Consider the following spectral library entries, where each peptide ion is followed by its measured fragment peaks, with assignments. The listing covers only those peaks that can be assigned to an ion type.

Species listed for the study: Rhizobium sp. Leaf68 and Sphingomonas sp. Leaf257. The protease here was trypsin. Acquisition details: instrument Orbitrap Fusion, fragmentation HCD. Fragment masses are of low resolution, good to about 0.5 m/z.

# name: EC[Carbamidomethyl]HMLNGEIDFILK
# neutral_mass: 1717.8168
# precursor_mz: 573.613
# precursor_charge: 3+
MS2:
147.0 <100> [y1] 635.4 <74> [y5] 748.4 <62> [y6] 520.3 <37> [y4] 260.2 <31> [y2] 653.3 <28> [b5-H2O] 409.1 <27> [b3-H2O] 129.1 <25> [y1-H2O] 120.0 <24> [imm. F] 412.8 <20> [b7-H2O++]
934.4 <19> [y8] 427.1 <19> [b3] 558.3 <18> [b4] 824.2 <16> [b7-H2O] 749.4 <14> [y6 13C] 373.3 <13> [y3]
Reliability: 0.99

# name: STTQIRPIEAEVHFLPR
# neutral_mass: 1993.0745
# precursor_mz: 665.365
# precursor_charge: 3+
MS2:
335.3 <100> [y5++] 532.3 <83> [y4] 903.8 <65> [y15++] 669.4 <62> [y5] 385.3 <36> [y3] 732.2 <36> [b13++ or y12++] 659.6 <33> [parent-H2O+++] 602.9 <29> [y15+++] 272.2 <29> [y2] 533.3 <28> [y4 13C]
853.2 <27> [y14++ or b15-H2O++] 789.3 <25> [y13++] 384.7 <24> [y6++] 768.4 <20> [y6] 110.2 <16> [imm. H] 549.5 <14> [y9++ or b10++] 1026.6 <13> [b9] 189.1 <12> [b2] 484.6 <12> [y8++] 161.1 <12> [a2]
449.3 <12> [b8++ or y7++] 175.1 <11> [y1] 636.6 <11> [y16+++] 897.5 <11> [y7 or b8] 805.6 <9> [b14++] 968.5 <9> [y8] 255.2 <8> [y2-NH3] 614.0 <8> [b11++] 655.2 <8> [b12-NH3++] 651.3 <8> [y5-H2O]
Reliability: 0.99

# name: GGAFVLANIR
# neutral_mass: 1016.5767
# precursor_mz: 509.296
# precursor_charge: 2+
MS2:
586.4 <100> [y5] 685.5 <54> [y6] 473.3 <44> [y4] 120.1 <37> [imm. F] 186.1 <18> [b3] 305.2 <17> [a4] 333.1 <13> [b4] 587.4 <11> [y5 13C] 832.6 <10> [y7] 402.3 <10> [y3]
404.2 <10> [a5] 175.1 <9> [y1] 288.2 <9> [y2] 686.5 <8> [y6 13C] 432.3 <6> [b5] 474.2 <5> [y4 13C] 500.3 <4> [parent-H2O++] 833.6 <3> [y7 13C]
Reliability: 0.99

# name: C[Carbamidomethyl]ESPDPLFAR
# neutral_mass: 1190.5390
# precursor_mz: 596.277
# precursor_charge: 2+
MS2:
603.4 <100> [y5] 290.0 <40> [b2] 902.5 <33> [y8] 815.5 <31> [y7] 377.1 <30> [b3] 262.1 <25> [a2] 604.3 <14> [y5 13C] 393.2 <8> [y3] 133.0 <8> [a1] 903.5 <7> [y8 13C]
816.4 <6> [y7 13C] 272.1 <6> [b2-H2O] 408.3 <6> [y7++] 359.0 <6> [b3-H2O] 302.2 <6> [y5++] 175.1 <5> [y1] 718.4 <5> [y6] 246.1 <5> [y2] 587.3 <5> [parent-H2O++] 451.7 <4> [y8++]
378.2 <2> [b3 13C]
Reliability: 0.99

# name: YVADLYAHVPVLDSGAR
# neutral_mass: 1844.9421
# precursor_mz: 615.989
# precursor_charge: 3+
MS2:
814.5 <100> [y8] 235.1 <95> [a2] 136.0 <66> [imm. Y] 792.6 <46> [y15++] 815.5 <33> [y8 13C] 263.1 <27> [b2] 671.3 <24> [b12++] 390.2 <22> [y4] 643.2 <15> [y12++] 913.6 <15> [y9]
699.5 <14> [y13++] 618.4 <12> [y6] 1050.6 <11> [y10] 757.1 <9> [y14++] 842.2 <7> [y16++] 505.3 <7> [y5] 372.2 <7> [y4-H2O] 914.6 <7> [y9 13C] 408.0 <6> [y8++] 526.0 <6> [y10++]
1051.6 <6> [y10 13C] 600.3 <5> [y6-H2O] 534.3 <5> [a5]
Reliability: 0.99